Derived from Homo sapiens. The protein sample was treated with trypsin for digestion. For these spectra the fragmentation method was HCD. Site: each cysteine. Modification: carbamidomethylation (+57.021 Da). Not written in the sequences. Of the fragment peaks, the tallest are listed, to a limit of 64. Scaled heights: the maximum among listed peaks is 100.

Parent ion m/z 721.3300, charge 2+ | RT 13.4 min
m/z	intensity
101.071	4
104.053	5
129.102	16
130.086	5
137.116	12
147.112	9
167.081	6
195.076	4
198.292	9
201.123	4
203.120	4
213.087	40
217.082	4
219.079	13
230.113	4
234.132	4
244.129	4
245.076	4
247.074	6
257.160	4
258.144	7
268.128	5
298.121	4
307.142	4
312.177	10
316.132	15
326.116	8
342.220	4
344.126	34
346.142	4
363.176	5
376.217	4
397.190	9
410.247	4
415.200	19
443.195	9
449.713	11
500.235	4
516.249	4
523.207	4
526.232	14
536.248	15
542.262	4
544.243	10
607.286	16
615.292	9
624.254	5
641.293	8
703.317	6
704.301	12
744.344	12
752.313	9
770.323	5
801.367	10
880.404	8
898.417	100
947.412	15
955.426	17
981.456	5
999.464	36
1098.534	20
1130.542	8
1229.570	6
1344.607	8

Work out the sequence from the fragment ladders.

The uncharged mass of the precursor at m/z 721.3300 (2+) is 1440.645 Da.

y series, C-terminal end first, starting from the mass of water plus a proton (19.018):
y1 147.112: +128.094 = K
y3 376.217: +229.105 = a gap, perhaps Q + T
y4 536.248: +160.031 = C(+57.02)
y5 607.286: +71.038 = A
y6 744.344: +137.058 = H
y7 801.367: +57.023 = G
y8 898.417: +97.050 = P
y9 999.464: +101.047 = T
y10 1098.534: +99.070 = V
y11 1229.570: +131.036 = M
y12 1344.607: +115.037 = tentatively D
Whole peptide (MH+) minus the last y ion: 97.05 = P

b series, read from the N-terminus, starting from a proton (1.007):
b2 213.087: +212.080 = a gap, perhaps D + P
b3 344.126: +131.039 = M
b4 443.195: +99.069 = V
b5 544.243: +101.048 = T
b6 641.293: +97.050 = P

These steps get as far as P[115.037 Da]MVTPGHAC[229.105 Da]K, leaving the gaps open.

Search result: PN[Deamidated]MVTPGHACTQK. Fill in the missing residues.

N[Deamidated] accounts for the 115.037 gap (calc. 115.027).
TQ accounts for the 229.105 gap (calc. 229.106).
Whole peptide: calculated 1440.649 Da, measured 1440.645.

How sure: firm
Fragment matches: y8+ at 898.417; b2+ at 213.087; y9+ at 999.464; b3+ at 344.126; y10+ at 1098.534; a4+ at 415.200; y1-H2O+ at 129.102; y5+ at 607.286; a3+ at 316.132; y4+ at 536.248; b5-H2O+ at 526.232; int(N[Deamidated]M-CO) at 219.079; y6+ at 744.344; y8++ at 449.713; y7+ at 801.367; b5+ at 544.243; y1+ at 147.112; b4+ at 443.195; y11++ at 615.292; b3-H2O+ at 326.116; y8-H2O+ at 880.404; b6+ at 641.293; y12+ at 1344.607; y2-NH3+ at 258.144; int(N[Deamidated]M) at 247.074; y11+ at 1229.570; y9-H2O+ at 981.456; int(PGHA) at 363.176; y1-NH3+ at 130.086; imm(M) at 104.053; int(PGHACT) at 624.254; imm(Q) at 101.071; int(PGHAC) at 523.207; int(TQ) at 230.113; a5+ at 516.249; y9++ at 500.235; y3+ at 376.217; y2-H2O+ at 257.160; int(VT) at 201.123; b2-H2O+ at 195.076; int(N[Deamidated]MV) at 346.142